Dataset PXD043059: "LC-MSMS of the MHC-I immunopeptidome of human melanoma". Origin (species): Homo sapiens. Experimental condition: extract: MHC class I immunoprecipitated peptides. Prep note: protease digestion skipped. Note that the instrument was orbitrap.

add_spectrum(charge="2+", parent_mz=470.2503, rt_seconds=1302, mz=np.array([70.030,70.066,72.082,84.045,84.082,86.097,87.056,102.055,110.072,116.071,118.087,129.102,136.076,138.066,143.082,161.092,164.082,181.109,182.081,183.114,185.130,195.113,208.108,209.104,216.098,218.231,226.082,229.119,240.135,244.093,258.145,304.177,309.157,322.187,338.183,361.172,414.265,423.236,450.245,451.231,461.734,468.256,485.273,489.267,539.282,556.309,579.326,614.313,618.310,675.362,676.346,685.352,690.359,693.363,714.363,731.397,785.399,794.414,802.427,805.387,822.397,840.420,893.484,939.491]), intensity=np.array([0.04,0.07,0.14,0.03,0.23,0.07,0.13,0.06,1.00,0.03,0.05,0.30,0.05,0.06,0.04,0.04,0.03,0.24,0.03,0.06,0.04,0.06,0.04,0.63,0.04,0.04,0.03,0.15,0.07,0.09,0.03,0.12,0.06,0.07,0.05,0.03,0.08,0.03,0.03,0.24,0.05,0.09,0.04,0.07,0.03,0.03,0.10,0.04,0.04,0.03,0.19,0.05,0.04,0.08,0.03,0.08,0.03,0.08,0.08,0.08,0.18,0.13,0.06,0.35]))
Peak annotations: 118.09 [y1 +V], 361.17 [y3 +NE], 489.27 [y4 +K], 618.31 [y5 +E], 731.40 [y6 +L], 802.43 [y7 +A], 209.10 [b2 +HA], 322.19 [b3 +L], 451.23 [b4 +E], 579.33 [b5 +K], 693.36 [b6 +N], 229.12 [y2-H2O], 714.36 [y6-NH3], 785.40 [y7-NH3], 304.18 [b3-H2O], 675.36 [b6-H2O], 676.35 [b6-NH3], 338.18 [b6-H2O^2+], 805.39 [b7-NH3], 181.11 [a2], 423.24 [a4], 461.73 [precursor-NH3^2+], 939.49 [precursor], 185.13 [int. AL], 216.10 [int. NE-CO], 226.08 [int. NE-H2O], 240.14 [int. EK-H2O], 244.09 [int. NE], 258.15 [int. EK], 485.27 [int. LEKN], 72.08 [V immonium], 84.05 [E-H2O immonium], 84.08 [K-NH3 immonium], 86.10 [L/I immonium], 87.06 [N immonium], 102.06 [E immonium], 110.07 [H immonium]
Proposed peptide: HALEKNEV, 99%
Chemical formula: C40H66N12O14
Calculated monoisotopic mass: 938.4821 Da
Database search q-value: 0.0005
Source protein: Porphobilinogen deaminase (HMBS, P08397)
Protein's organism: Homo sapiens
Measured neutral mass: 938.486 Da
Stretches of unproven order: none